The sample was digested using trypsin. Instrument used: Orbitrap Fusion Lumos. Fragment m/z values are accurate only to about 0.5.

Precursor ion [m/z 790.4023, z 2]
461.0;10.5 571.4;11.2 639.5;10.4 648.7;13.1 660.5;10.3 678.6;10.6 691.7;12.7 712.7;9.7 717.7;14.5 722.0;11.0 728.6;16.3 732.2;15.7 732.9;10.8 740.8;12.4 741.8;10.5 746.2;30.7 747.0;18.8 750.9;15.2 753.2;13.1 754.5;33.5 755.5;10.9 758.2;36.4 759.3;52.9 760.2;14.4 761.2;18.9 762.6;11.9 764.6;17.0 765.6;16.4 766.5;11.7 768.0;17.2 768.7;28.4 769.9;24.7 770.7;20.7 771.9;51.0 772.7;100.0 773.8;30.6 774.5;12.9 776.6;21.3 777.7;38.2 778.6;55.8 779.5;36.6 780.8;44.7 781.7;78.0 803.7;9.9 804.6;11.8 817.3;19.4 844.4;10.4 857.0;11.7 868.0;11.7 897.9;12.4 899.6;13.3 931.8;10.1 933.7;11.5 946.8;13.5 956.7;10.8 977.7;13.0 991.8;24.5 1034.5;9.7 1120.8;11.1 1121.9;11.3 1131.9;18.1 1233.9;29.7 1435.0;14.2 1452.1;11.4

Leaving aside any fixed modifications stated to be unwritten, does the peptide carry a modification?
Yes; dioxidation on W2.

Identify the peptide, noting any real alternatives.
KW[Dioxidation]IESTGVENIGSK, probability 90%

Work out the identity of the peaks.
  571.4 b4-H2O
  648.7 a5
  717.7 b13²⁺ or y13-H2O²⁺
  728.6 y7-H2O
  777.7 b6
  781.7 precursor-H2O²⁺
  803.7 y8
  933.7 b8
  991.8 y10
  1120.8 y11
  1233.9 y12
  1452.1 y13